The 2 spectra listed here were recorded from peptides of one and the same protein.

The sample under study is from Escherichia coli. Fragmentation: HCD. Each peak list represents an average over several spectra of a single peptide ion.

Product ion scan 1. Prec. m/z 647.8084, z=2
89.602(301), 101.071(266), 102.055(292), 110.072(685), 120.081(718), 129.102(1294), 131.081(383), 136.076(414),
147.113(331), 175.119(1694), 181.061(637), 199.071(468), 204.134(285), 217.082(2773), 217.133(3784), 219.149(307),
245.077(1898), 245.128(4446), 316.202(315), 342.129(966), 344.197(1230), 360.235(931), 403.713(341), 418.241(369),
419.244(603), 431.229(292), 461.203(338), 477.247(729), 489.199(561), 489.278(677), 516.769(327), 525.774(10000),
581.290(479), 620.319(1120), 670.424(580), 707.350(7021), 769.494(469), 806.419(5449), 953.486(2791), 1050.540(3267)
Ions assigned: 175.119 y1, 360.235 y3, 489.278 y4, 620.319 y5, 707.350 y6, 806.419 y7, 403.713 y7^2, 953.486 y8, 477.247 y8^2, 1050.540 y9, 525.774 y9^2, 245.077 b2, 342.129 b3, 489.199 b4, 516.769 y9-18^2, 581.290 y10-18^2, 217.082 a2, 461.203 a4, 217.133 internal PF-28, 245.128 internal PF, 344.197 internal PFV, 431.229 internal PFVS, 102.055 immonium E, 120.081 immonium F
Candidates:
  DEPFVSMEGKR | confident

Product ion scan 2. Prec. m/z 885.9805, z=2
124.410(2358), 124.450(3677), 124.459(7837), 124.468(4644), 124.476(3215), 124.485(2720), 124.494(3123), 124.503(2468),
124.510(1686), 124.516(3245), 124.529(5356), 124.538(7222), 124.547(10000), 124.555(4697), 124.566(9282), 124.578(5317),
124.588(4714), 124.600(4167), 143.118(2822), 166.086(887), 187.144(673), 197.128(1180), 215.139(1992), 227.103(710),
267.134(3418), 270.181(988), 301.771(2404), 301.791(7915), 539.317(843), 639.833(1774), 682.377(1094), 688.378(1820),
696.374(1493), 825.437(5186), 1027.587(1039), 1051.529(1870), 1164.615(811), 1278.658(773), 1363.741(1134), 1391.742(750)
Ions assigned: 166.086 y1, 267.134 y2, 270.181 b3, 688.378 b6, 825.437 b7, 1051.529 b9, 1164.615 b10, 1278.658 b12, 639.833 b12^2, 1391.742 b13, 696.374 b13^2, 143.118 a2, 1363.741 a13
Candidates:
  AVVFDRHPEIGGLLTF | confident

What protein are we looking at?
Glutamate synthase [NADPH] small chain (gltD, P09832).

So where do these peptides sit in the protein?
AVVFDRHPEIGGLLTF (172-187), DEPFVSMEGKR (279-289).

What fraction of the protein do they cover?
27 of 472 residues covered (6%).